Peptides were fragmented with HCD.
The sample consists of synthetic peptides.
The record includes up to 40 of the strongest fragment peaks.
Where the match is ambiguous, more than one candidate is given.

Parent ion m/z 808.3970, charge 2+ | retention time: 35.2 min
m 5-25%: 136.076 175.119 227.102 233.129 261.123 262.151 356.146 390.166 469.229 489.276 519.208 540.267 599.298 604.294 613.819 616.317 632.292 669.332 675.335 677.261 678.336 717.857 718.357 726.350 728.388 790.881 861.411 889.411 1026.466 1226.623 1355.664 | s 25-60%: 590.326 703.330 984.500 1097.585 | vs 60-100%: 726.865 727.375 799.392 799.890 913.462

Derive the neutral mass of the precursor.
The expression (m/z − 1.00728) × 2 evaluates to 1614.779 Da.

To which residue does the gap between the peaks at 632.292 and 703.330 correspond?
Between the peaks lies a gap of 71.038, matching alanine (A), for which the residue mass is 71.037.

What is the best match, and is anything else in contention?
YPEELAWHTNLSR (0.99)

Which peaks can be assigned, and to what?
175.119	y1
262.151	y2
489.276	y4
590.326	y5
913.462	y7
984.500	y8
1097.585	y9
1226.623	y10
613.819	y10^2
1355.664	y11
678.336	y11^2
726.865	y12^2
261.123	b2
390.166	b3
519.208	b4
632.292	b5
703.330	b6
889.411	b7
1026.466	b8
669.332	y11-H2O^2
717.857	y12-H2O^2
718.357	y12-NH3^2
233.129	a2
604.294	a5
675.335	a6
861.411	a7
799.392	prec-H2O^2
799.890	prec-NH3^2
227.102	int PE
356.146	int PEE
469.229	int PEEL
540.267	int PEELA
726.350	int PEELAW
136.076	imm(Y)

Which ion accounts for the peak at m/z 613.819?
Peak m/z 613.819 -> y10^2: the last 10 residues (ELAWHTNLSR), charge 2+.

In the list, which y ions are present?
y1, y2, y4, y5, y7, y8, y9, y10, y11 and y12.

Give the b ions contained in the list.
b2, b3, b4, b5, b6, b7 and b8.

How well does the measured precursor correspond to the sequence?
The calculated m/z is 808.3968, so the error is +0.2 ppm.